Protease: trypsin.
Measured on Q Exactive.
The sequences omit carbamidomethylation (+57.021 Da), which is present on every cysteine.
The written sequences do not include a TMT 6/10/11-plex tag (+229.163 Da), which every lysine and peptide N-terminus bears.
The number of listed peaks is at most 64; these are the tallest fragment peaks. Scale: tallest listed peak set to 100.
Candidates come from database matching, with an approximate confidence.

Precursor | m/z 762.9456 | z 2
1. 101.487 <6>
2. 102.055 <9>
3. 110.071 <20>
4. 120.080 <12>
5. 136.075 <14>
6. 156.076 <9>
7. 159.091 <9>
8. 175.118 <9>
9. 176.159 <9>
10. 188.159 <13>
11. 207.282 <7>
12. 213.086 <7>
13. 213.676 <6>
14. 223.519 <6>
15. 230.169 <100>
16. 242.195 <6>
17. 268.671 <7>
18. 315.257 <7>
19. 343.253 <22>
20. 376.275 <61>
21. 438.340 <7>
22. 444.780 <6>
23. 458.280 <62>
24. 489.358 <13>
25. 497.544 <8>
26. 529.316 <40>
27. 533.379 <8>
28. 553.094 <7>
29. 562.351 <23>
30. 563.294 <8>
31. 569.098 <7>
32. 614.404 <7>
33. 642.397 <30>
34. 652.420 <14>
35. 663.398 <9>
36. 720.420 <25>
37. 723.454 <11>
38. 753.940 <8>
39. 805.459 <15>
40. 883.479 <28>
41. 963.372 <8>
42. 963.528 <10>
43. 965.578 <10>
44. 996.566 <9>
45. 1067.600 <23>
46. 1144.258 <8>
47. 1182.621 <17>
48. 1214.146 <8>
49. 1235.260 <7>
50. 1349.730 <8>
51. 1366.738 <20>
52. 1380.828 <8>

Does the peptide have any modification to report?
None to report.

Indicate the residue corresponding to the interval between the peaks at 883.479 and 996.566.
The observed gap, 113.087, agrees with the residue mass of leucine or isoleucine (L/I), 113.084.

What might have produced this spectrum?
LDAIYGTWK 0.99

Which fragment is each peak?
immonium Y = 136.075 | immonium W = 159.091 | intact tag = 230.169 | a1 = 315.257 | b1 = 343.253 | y1 = 376.275 | b2 = 458.280 | b3 = 529.316 | y2 = 562.351 | a4 = 614.404 | b4 = 642.397 | y3 = 663.398 | y4 = 720.420 | precursor-H2O 2+ = 753.940 | b5 = 805.459 | y5 = 883.479 | b7 = 963.528 | y6 = 996.566 | y7 = 1067.600 | y8 = 1182.621

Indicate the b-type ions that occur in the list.
b1, b2, b3, b4, b5 and b7.

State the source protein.
Large ribosomal subunit protein uL4 C-terminal domain-containing protein (NEMVEDRAFT_v1g237610, A7SZ61), residues 258 to 266.

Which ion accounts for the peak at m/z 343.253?
The peak at m/z 343.253 belongs to b1, i.e. the first residue (L), charge 1+.

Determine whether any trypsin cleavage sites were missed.
None present.